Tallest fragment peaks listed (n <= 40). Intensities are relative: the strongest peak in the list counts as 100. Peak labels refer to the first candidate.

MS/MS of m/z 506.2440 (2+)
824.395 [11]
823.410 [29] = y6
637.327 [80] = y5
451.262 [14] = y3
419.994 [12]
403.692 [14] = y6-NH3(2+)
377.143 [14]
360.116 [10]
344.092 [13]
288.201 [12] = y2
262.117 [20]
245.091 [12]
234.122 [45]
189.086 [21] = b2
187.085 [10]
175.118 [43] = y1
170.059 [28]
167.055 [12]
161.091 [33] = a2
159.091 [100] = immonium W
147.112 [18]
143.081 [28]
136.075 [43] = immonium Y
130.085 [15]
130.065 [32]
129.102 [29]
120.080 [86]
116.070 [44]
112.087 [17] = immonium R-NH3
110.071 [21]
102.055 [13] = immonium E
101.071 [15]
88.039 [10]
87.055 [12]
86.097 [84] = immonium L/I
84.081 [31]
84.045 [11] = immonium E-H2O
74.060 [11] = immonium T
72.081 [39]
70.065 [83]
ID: STWGEYLR
Posterior probability: 99%
Modifications: none | Molecular formula: C46H66N12O14 | Precursor error: -8.6 ppm | Bond coverage: 5 of 7 | Organism: Nitrospira moscoviensis | Stretches of unproven order: S1-T2, G4-E5

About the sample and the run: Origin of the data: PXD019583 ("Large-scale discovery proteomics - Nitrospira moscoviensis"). Sample origin: Nitrospira moscoviensis. Sample details: run type: fraction series; strain: M-1; genome: NZ_CP011801.1; material: cells; medium: NOB mineral salts medium with nitrite; setting: membrane bioreactor, steady state; extract: soluble protein fraction, high pH reversed-phase fractionated; fraction: high pH fraction 4. Protease: trypsin. Mass spectrometer: Q Exactive.